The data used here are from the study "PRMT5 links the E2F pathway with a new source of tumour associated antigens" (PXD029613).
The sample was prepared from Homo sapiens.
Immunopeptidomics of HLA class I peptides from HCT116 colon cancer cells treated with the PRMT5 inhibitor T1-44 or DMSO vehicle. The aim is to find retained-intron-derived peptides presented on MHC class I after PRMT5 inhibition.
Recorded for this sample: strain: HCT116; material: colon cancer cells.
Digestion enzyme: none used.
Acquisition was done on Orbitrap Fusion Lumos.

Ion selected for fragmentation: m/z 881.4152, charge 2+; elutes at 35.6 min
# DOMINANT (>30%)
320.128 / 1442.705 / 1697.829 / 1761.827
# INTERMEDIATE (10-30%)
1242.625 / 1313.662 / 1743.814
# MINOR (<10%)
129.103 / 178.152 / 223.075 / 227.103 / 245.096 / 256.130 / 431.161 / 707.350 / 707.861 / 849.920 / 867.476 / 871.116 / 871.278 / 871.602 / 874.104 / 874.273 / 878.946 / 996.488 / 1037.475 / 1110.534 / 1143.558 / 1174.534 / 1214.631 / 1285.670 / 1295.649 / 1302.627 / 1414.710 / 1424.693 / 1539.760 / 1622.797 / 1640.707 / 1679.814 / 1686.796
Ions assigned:
  223.075 y2 +M[Oxidation]G
  320.128 y3 +P
  1037.475 y9
  1174.534 y10 +H
  1302.627 y11 +K
  996.488 b8
  1143.558 b9 +F
  1242.625 b10 +V
  1313.662 b11 +A
  1442.705 b12 +E
  1539.760 b13 +P
  1686.796 b14 +M[Oxidation]
  256.130 y3-CH4SO
  431.161 y4-H2O
  1110.534 y10-CH4SO
  227.103 b2-H2O
  707.350 b6-H2O
  1295.649 b11-H2O
  1424.693 b12-H2O
  1622.797 b14-CH4SO
  1214.631 a10
  1285.670 a11
  1414.710 a12
  1761.827 p
  245.096 int(PM[Oxidation])
Suggested sequence: [Acetyl]-TTSQKHRDFVAEPM[Oxidation]G (prob. 99%)
Modifications: acetylation on the N-terminus and oxidation on M14
Molecular formula: C74H116N22O26S
Error: +0.4 ppm
Share of listed intensity explained: 83%
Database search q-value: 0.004
From protein: Barrier-to-autointegration factor (BANF1, O75531)
Position in protein: 2-16
Species: Homo sapiens
Measured neutral mass: 1760.816 Da
Stretches of unproven order: T1-Q4, R7-D8